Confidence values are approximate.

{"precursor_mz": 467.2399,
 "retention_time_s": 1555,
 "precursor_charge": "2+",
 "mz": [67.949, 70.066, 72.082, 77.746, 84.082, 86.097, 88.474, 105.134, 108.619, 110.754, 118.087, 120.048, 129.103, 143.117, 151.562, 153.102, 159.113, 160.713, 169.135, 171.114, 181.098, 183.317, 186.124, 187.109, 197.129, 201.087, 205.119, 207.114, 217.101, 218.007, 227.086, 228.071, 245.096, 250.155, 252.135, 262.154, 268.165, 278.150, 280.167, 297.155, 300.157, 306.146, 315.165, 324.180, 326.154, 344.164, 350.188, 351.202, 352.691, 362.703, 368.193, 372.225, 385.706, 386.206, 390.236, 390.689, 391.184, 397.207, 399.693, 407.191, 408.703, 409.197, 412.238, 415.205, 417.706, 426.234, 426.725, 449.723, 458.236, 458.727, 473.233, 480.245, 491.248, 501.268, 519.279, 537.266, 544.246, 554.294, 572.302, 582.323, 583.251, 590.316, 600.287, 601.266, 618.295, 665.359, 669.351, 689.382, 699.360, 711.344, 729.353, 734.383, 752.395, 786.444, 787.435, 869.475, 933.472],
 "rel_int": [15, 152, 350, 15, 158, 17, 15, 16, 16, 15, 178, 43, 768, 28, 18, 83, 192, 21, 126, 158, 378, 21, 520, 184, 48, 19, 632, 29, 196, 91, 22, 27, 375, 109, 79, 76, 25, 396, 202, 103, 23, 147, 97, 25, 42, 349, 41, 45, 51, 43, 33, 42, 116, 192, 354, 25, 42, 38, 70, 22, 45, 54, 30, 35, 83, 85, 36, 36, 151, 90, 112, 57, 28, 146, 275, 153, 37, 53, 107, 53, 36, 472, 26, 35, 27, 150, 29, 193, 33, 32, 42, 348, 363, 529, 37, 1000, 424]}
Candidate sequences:
#1 M[+15.9949]PVAEGKSV, 99%
Elemental formula: C39H68N10O14S | Calculated monoisotopic mass: 932.4637 Da | Share of listed intensity explained: 58% | Bond coverage: 8 of 8 | Species: Homo sapiens
Interpreted peaks: [(118.09, "y1"), (205.12, "y2"), (390.24, "y4"), (519.28, "y5"), (590.32, "y6"), (689.38, "y7"), (786.44, "y8"), (245.10, "b2"), (344.16, "b3"), (415.21, "b4"), (544.25, "b5"), (601.27, "b6"), (408.70, "b8 2+"), (187.11, "y2-H2O"), (372.23, "y4-H2O"), (501.27, "y5-H2O"), (572.30, "y6-H2O"), (181.10, "b2-CH4SO"), (227.09, "b2-H2O"), (280.17, "b3-CH4SO"), (326.15, "b3-H2O"), (351.20, "b4-CH4SO"), (480.25, "b5-CH4SO"), (537.27, "b6-CH4SO"), (583.25, "b6-H2O"), (665.36, "b7-CH4SO"), (711.34, "b7-H2O"), (752.40, "b8-CH4SO"), (399.69, "b8-H2O 2+"), (120.05, "a1"), (217.10, "a2"), (458.24, "precursor-H2O 2+"), (458.73, "precursor-NH3 2+"), (933.47, "precursor"), (268.17, "internal PVA"), (297.16, "internal EGK-H2O"), (300.16, "internal VAE"), (315.17, "internal EGK"), (386.21, "internal AEGK"), (397.21, "internal PVAE"), (582.32, "internal PVAEGK"), (70.07, "P immonium"), (72.08, "V immonium"), (84.08, "K-NH3 immonium")]

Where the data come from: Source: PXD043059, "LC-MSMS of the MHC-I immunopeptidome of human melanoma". Sample organism: Homo sapiens. Conditions of this sample: extract: MHC class I immunoprecipitated peptides. There was no protease digestion in this experiment. What were the spectra measured on? orbitrap.